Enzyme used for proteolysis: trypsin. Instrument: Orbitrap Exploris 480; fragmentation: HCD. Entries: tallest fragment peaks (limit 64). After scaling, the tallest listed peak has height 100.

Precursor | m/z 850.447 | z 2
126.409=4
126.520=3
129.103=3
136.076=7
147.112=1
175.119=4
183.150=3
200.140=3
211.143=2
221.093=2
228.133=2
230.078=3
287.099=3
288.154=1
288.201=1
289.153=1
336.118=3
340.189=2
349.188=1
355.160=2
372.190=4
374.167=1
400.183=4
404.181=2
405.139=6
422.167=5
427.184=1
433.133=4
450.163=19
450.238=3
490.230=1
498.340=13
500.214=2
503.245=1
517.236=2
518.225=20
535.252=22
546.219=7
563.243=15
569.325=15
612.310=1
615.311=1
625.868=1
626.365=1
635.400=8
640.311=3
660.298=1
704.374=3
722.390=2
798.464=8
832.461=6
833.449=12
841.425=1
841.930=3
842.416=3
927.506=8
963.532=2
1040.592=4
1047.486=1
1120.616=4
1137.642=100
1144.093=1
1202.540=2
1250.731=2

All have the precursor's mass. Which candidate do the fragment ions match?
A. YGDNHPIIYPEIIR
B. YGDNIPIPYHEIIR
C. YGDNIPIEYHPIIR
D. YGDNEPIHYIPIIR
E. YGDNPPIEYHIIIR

Option C, YGDNIPIEYHPIIR. Matches (b and y ions) = 7 for A, 13 for B, 17 for C, 9 for D and 7 for E.

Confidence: 99%
Peak assignments:
ion	m/z
y9	1137.642
a5	535.252
b4	450.163
y9++	569.325
b5	563.243
y4	498.340
y5	635.400
y6	798.464
y7	927.506
b5-NH3	546.219
immonium Y	136.076
a4	422.167
internal-GDNI	400.183
y8	1040.592
y1	175.119
b4-NH3	433.133
y9-NH3	1120.616
prec-NH3++	841.930
internal-GDN	287.099
b3	336.118
internal-PIEYH	640.311
internal-IP-CO	183.150
internal-DN	230.078
internal-NI-CO	200.140
y10	1250.731
b2	221.093
internal-PIE	340.189
internal-NI	228.133
internal-IP	211.143
b10	1202.540
b9-H2O	1047.486
y2	288.201
y10++ 13C	626.365
y10++	625.868
b6	660.298